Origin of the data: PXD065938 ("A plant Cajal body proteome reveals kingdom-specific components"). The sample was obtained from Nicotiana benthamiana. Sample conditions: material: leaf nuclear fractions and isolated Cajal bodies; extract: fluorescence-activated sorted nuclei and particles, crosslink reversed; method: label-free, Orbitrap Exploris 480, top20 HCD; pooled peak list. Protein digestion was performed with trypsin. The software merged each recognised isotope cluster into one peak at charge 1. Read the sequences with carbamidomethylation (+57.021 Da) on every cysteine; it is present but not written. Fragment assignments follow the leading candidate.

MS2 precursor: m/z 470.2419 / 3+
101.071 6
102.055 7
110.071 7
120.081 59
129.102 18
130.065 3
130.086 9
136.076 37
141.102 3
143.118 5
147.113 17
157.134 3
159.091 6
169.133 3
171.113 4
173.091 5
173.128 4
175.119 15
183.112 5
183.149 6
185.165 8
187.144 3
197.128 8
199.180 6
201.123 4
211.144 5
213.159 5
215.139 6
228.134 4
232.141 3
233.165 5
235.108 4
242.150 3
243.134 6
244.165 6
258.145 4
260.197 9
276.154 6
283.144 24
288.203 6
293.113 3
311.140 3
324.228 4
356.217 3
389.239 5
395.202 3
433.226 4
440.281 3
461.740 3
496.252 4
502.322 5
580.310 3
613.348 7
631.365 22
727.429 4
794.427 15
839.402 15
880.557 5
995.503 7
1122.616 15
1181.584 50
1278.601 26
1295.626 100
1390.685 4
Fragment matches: y1 175.119 | y2 232.141 | y3 395.202 | y7 839.402 | y8 995.503 | y9 1181.584 | y10 1295.626 | b2 228.134 | y10-NH3 1278.601 | Imm-Y 136.076 | Imm-W 159.091
Rank 1: INWRPPSYYGR, probable
Elemental formula: C66H93N19O16; Precursor error: -0.6 ppm; Neutral mass: 1407.704 Da; Stretches of unproven order: P5-Y8